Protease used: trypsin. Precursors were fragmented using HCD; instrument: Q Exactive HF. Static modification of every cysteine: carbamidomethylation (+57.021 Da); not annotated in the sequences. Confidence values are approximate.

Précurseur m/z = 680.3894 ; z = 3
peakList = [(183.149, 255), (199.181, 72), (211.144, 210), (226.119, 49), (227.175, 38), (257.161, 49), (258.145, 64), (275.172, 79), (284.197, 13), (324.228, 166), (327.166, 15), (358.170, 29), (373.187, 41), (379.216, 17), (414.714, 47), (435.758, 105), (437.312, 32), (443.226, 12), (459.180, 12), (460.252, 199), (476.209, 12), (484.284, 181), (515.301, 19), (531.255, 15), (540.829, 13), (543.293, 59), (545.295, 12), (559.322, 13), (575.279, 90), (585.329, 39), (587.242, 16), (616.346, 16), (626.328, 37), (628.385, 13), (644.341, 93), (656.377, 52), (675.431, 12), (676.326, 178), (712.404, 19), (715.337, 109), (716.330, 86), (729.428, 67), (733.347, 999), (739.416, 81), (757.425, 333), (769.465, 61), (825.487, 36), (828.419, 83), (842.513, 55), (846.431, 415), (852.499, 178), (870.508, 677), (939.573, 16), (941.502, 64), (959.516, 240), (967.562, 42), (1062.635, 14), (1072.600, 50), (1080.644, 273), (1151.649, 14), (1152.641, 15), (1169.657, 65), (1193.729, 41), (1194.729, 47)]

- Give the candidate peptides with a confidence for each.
  TPQFGLLLPILLGTDGQQK [99%]

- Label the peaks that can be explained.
  183.15  int(LP-CO)
199.18  int(LL-CO)
211.14  int(LP)
226.12  int(PQ)
227.18  int(LL)
257.16  y2-H2O
258.15  y2-NH3
275.17  y2
284.20  int(GLL)
324.23  int(LLP)
327.17  b3
358.17  y7-H2O++
373.19  int(PQF)
414.71  y8-H2O++
437.31  int(LLLP)
443.23  y4-NH3
460.25  y4
531.26  b5
543.29  int(PQFGL)
575.28  y5
585.33  y11++
616.35  a6
626.33  b6-H2O
644.34  b6
656.38  int(PQFGLL)
676.33  y6
715.34  y7-H2O
729.43  a7
733.35  y7
739.42  b7-H2O
757.43  b7
828.42  y8-H2O
842.51  a8
846.43  y8
852.50  b8-H2O
870.51  b8
939.57  a9
941.50  y9-H2O
959.52  y9
967.56  b9
1062.64  b10-H2O
1072.60  y10
1080.64  b10
1151.65  y11-H2O
1169.66  y11
1193.73  b11
1194.73  b11 M+1

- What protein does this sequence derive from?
  Tyrosine--tRNA ligase (tyrS, P73141), residues 218 to 236.